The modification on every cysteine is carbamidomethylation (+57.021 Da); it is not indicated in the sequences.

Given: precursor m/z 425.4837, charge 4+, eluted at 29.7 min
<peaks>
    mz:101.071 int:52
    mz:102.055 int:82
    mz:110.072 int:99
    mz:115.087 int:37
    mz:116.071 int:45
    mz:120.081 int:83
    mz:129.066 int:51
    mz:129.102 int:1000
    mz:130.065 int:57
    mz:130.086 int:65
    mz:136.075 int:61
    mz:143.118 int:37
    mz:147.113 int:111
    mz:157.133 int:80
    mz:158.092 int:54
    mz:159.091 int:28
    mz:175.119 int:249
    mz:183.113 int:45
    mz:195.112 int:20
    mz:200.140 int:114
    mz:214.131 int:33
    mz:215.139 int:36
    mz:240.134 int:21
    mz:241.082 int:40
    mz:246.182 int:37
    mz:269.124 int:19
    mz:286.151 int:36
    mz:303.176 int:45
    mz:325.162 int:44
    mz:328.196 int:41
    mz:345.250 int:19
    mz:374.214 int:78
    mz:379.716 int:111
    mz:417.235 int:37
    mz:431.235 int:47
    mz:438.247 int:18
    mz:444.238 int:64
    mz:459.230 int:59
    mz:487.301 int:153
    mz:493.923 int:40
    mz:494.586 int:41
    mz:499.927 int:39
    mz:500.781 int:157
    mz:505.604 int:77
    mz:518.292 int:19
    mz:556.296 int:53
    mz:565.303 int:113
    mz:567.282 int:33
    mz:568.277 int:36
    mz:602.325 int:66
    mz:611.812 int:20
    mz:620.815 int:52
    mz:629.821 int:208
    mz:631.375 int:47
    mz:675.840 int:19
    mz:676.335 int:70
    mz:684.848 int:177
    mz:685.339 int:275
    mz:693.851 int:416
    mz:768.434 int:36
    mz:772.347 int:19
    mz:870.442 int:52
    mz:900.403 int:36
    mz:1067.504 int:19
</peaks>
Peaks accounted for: y1 +R at 175.119 | y2 +Q at 303.176 | y3 +A at 374.214 | y4 +L at 487.301 | y5 +D at 602.325 | y6²⁺ +R at 379.716 | y7²⁺ +E at 444.238 | y8²⁺ +L at 500.781 | y9²⁺ +E at 565.303 | y10²⁺ +E at 629.821 | y11²⁺ +Q at 693.851 | y12³⁺ +K at 505.604 | y1-NH3 at 158.092 | y2-NH3 at 286.151 | y7-NH3 at 870.442 | y9-H2O²⁺ at 556.296 | y10-H2O²⁺ at 620.815 | y11-H2O²⁺ at 684.848 | y11-NH3²⁺ at 685.339 | a2 at 157.133 | internal-AK at 200.140 | internal-AKQ at 328.196 | immonium Q at 101.071 | immonium E at 102.055
Match: LAKQEELERDLAQR
ID confidence: 0.99
Error: -0.2 ppm
Bond coverage: 12 of 13
Protein match: TRIO and F-actin-binding protein (TRIOBP, Q9H2D6)
Protein positions: 1969-1982
Species: Homo sapiens
Precursor neutral mass: 1697.906 Da
Order not fixed by the main ion series: L1-A2

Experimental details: This one is from Homo sapiens. Sample details: material: primary fibroblasts; treatment: untreated control; extract: nuclear protein fraction; method: LC-MS/MS Q Exactive, data-dependent, label-free. Protease used: trypsin. Which fragmentation method? HCD.